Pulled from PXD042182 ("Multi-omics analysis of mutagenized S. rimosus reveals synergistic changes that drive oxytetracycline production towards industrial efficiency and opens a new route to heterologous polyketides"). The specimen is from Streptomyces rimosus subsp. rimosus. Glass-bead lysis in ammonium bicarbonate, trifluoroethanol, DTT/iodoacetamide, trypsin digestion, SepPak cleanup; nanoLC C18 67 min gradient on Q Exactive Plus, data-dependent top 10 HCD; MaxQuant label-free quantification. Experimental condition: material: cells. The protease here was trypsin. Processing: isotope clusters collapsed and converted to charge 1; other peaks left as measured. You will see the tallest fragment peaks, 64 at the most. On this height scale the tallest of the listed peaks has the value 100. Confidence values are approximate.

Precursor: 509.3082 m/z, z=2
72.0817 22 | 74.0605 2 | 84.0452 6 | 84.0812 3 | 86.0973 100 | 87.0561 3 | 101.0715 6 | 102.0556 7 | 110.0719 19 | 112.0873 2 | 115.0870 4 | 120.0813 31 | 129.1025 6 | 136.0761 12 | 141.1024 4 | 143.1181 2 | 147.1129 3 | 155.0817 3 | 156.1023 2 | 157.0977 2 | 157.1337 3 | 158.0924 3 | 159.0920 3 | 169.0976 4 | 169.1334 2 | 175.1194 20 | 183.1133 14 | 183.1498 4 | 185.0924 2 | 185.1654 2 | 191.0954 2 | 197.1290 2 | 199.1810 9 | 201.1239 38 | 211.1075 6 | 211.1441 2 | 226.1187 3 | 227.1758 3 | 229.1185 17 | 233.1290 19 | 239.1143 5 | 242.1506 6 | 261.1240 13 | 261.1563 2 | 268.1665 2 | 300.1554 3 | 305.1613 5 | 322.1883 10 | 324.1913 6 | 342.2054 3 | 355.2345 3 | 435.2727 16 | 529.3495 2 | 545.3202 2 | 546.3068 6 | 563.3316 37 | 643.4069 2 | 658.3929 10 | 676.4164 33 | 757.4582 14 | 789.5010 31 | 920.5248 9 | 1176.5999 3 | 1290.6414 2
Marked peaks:
| m/z | ion |
|---|---|
| 175.1194 | y1 +R |
| 322.1883 | y2 +F |
| 435.2727 | y3 +L |
| 563.3316 | y4 +Q |
| 676.4164 | y5 +L |
| 789.5010 | y6 +L |
| 229.1185 | b2 +EV |
| 342.2054 | b3 +L |
| 158.0924 | y1-NH3 |
| 305.1613 | y2-NH3 |
| 545.3202 | y4-H2O |
| 546.3068 | y4-NH3 |
| 211.1075 | b2-H2O |
| 324.1913 | b3-H2O |
| 102.0556 | a1 |
| 201.1239 | a2 |
| 199.1810 | internal LL-CO |
| 227.1758 | internal LL |
| 242.1506 | internal LQ |
| 355.2345 | internal LLQ |
| 72.0817 | V immonium |
| 84.0452 | E-H2O immonium |
| 86.0973 | L/I immonium |
| 101.0715 | Q immonium |
| 112.0873 | R-NH3 immonium |
| 120.0813 | F immonium |
Call: EVLLQLFR, very strong
Modified residues: none | Precursor error: -0.0 ppm | Bonds covered: 6 of 7 | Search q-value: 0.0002 | Taxon: Streptomyces rimosus